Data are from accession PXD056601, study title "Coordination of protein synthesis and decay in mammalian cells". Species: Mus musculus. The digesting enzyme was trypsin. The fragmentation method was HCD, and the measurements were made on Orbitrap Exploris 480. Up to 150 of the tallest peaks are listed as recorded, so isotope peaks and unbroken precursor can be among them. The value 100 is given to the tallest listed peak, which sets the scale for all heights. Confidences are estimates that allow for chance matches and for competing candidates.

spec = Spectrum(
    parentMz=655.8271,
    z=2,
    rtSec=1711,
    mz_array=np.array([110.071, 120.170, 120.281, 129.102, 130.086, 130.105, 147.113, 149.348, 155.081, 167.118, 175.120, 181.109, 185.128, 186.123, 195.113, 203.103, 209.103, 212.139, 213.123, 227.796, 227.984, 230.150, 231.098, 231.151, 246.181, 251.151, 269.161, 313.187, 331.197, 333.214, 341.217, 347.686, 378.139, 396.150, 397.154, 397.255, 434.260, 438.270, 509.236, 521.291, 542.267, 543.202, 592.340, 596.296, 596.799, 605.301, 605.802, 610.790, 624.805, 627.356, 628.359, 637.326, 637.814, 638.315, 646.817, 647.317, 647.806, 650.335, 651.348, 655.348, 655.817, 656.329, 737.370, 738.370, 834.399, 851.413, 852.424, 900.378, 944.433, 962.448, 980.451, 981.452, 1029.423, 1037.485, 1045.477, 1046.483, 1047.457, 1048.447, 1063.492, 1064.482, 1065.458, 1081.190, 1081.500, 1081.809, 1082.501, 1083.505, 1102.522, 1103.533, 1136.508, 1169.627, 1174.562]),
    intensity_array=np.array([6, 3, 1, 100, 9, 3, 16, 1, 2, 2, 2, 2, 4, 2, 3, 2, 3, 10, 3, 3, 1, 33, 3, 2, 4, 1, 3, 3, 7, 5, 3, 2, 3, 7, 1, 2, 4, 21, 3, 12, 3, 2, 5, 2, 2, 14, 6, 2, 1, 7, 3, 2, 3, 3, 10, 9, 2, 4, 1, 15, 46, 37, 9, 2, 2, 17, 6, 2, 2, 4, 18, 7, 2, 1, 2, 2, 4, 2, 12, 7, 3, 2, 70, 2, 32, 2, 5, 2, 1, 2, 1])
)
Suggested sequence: TKTENSESTSVK, probability 99%
Modifications: none | Share of listed intensity explained: 65% | Protein match: Thymocyte nuclear protein 1 (Thyn1, Q91YJ3) | Location: 24-35 | Order not fixed by the main ion series: none
What each peak is: [(129.102, "y1-H2O"), (1081.500, "y10"), (230.150, "b2"), (1082.501, "y10 isotope"), (980.451, "y9"), (851.413, "y8"), (147.113, "y1"), (605.301, "y11^2"), (521.291, "y5"), (1063.492, "y10-H2O"), (212.139, "b2-H2O"), (646.817, "p-H2O^2"), (737.370, "y7"), (130.086, "y1-NH3"), (647.317, "p-H2O^2 isotope"), (1064.482, "y10-NH3"), (981.452, "y9 isotope"), (331.197, "b3"), (605.802, "y11^2 isotope"), (852.424, "y8 isotope"), (333.214, "y3"), (246.181, "y2"), (962.448, "y9-H2O"), (650.335, "y6"), (434.260, "y4"), (1047.457, "b10-H2O"), (313.187, "b3-H2O"), (130.105, "y1-H2O isotope"), (213.123, "b2-NH3"), (231.098, "internal TE"), (738.370, "y7 isotope"), (596.296, "y11-H2O^2"), (1048.447, "b10-NH3"), (203.103, "internal TE-CO"), (1083.505, "y10 2nd isotope"), (596.799, "y11-H2O^2 isotope"), (231.151, "b2 isotope")]